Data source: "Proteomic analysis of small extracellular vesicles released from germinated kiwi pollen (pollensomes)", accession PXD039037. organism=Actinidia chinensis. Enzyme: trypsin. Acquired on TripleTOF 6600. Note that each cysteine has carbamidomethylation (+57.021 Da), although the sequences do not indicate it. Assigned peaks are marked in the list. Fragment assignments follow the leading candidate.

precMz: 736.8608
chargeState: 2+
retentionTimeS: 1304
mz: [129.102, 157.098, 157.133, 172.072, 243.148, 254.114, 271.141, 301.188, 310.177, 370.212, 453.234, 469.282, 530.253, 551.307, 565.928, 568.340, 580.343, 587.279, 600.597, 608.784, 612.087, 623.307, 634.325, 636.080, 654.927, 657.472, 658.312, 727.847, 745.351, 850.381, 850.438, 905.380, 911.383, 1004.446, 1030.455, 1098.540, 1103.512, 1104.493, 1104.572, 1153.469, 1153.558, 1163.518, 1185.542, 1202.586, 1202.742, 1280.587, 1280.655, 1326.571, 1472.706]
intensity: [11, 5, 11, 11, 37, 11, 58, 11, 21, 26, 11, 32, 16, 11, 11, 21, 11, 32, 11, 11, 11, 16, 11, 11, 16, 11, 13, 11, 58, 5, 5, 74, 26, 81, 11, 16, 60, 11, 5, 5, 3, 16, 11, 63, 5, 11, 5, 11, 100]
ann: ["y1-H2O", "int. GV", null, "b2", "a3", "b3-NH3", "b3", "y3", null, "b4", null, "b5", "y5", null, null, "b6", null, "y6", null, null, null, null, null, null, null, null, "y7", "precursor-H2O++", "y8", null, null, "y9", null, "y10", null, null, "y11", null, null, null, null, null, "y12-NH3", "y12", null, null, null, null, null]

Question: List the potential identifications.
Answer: NGVVVVCSAGNDGPK
Conf.: 99%
Close rivals: -

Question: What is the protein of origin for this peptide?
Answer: Subtilisin-like protease (CEY00_Acc17545, A0A2R6QM19), residues 326 to 340.